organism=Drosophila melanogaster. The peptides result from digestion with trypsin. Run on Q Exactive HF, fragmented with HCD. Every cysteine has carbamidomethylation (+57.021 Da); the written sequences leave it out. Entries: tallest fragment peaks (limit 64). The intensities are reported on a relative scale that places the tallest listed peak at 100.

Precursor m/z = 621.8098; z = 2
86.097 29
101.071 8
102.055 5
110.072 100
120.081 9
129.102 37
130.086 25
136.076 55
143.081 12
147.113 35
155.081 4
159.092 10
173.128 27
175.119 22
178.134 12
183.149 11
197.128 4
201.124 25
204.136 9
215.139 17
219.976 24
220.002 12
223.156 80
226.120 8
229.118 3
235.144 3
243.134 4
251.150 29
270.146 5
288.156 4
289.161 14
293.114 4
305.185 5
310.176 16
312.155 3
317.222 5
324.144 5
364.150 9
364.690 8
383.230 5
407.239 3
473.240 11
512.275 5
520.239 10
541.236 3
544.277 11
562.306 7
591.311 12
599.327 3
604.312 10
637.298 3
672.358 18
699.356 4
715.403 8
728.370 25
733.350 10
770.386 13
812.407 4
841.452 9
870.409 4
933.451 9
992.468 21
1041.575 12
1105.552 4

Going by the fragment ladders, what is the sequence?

The 2+ precursor ion, m/z 621.8098, has neutral mass 1241.605 Da.

Beginning at water plus a proton (19.018), read the y ions from the C-terminus:
y1 147.113: +128.095 = K
y2 310.176: +163.063 = Y
y3 473.240: +163.064 = Y
y4 544.277: +71.037 = A
y(n) 992.468: +448.191 = a stretch that the mass alone does not identify
y(n) 1105.552: +113.084 = L/I
Between the last y ion and the whole peptide (MH+): 137.06 = H

b ladder from the N-terminus, baseline proton = 1.007:
b2 251.150: +250.143 = possibly H + L/I (order not shown)
b(n) 407.239: +156.089 = possibly R, or G + V (order not shown)
b(n) 699.356: +292.117 = possibly E + Y (order not shown)
b(n) 770.386: +71.030 = A
b(n) 933.451: +163.065 = Y
Last b ion to whole peptide (MH+, less water): 291.15 = possibly K + Y (order not shown)

The steps fix HL[156.089 Da][292.117 Da]AYYK, where a mass stands for residues that they leave open. L is written for L/I.

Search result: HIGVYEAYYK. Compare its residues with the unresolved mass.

156.089 Da is GV, whose residues add up to 156.090.
292.117 Da is YE, whose residues add up to 292.106.
Its calculated mass is 1241.608 Da, and the precursor gives 1241.605.

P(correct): 0.99
Fragment ions:
86.097: imm(L/I)
102.055: imm(E)
110.072: imm(H)
129.102: y(1)-H2O+
130.086: y(1)-NH3+
136.076: imm(Y)
147.113: y(1)+
223.156: a(2)+
251.150: b(2)+
293.114: YE internal
310.176: y(2)+
364.150: YEA internal
407.239: b(4)+
473.240: y(3)+
544.277: y(4)+
699.356: b(6)+
770.386: b(7)+
933.451: b(8)+
992.468: y(8)+
1105.552: y(9)+